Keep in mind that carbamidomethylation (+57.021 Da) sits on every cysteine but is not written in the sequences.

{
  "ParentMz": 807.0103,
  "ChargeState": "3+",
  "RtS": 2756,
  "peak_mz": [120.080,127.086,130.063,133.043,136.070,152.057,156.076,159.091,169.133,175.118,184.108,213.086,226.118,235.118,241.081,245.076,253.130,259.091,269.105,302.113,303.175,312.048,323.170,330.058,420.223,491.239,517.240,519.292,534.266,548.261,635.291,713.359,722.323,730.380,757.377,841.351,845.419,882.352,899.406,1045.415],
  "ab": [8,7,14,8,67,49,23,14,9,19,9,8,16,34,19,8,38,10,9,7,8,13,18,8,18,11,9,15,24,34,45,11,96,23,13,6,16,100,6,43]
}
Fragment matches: 133.043 -> immonium C(cam) | 159.091 -> immonium W | 175.118 -> y1 | 184.108 -> a2 | 226.118 -> internal PQ | 302.113 -> internal DW | 303.175 -> y2 | 323.170 -> internal PPQ | 420.223 -> internal PPPQ | 491.239 -> y4 | 517.240 -> b5-NH3 | 519.292 -> internal PPQPV | 534.266 -> b5 | 548.261 -> y5 | 635.291 -> y6 | 713.359 -> b7-NH3 | 722.323 -> y7 | 730.380 -> b7 | 845.419 -> b8 | 882.352 -> y8 | 1045.415 -> y9
Sequence: NPPPQPVDWNNDYCSSGGMQR, 0.99
Molecular formula: C101H147N31O35S2
Theoretical neutral mass: 2418.0117 Da
Bond coverage: 11 of 20
Organism: Homo sapiens
Precursor neutral mass: 2418.009 Da

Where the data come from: Sample origin: Homo sapiens. Sample conditions: material: cancer cell line. Enzymatic digestion was performed using trypsin. Instrument = Q Exactive Plus.